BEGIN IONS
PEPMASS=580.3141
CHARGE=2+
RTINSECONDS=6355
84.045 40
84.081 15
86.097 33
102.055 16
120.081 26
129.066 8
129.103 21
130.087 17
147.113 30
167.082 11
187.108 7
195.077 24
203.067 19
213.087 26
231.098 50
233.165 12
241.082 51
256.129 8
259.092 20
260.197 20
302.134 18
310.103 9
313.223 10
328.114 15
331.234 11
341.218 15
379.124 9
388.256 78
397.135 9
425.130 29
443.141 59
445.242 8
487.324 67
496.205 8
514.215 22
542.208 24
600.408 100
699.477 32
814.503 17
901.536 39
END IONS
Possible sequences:
1. EESDVLVGAIK - confident, 99%
Calculated monoisotopic mass: 1158.6132 Da | Error: +0.4 ppm | Intensity explained: 80% | Observed mass: 1158.614 Da | Order not fixed by the main ion series: none
Assigned peaks:
- imm. E-H2O, 84.045
- imm. K-NH3, 84.081
- imm. L/I, 86.097
- a1, 102.055
- internal GA, 129.066
- y1-H2O, 129.103
- y1-NH3, 130.087
- y1, 147.113
- internal SD, 203.067
- a2, 231.098
- b2-H2O, 241.082
- b2, 259.092
- y2, 260.197
- internal SDV, 302.134
- y3-H2O, 313.223
- b3-H2O, 328.114
- y3, 331.234
- internal LVGA, 341.218
- y4, 388.256
- b4-H2O, 443.141
- y5, 487.324
- b5-H2O, 542.208
- y6, 600.408
- y7, 699.477
- y8, 814.503
- y9, 901.536

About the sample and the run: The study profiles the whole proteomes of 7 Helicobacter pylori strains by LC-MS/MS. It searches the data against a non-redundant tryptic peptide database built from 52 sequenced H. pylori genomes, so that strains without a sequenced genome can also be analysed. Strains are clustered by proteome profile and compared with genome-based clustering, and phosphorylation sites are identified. Sample conditions: organism: Helicobacter pylori. The peptides result from digestion with trypsin.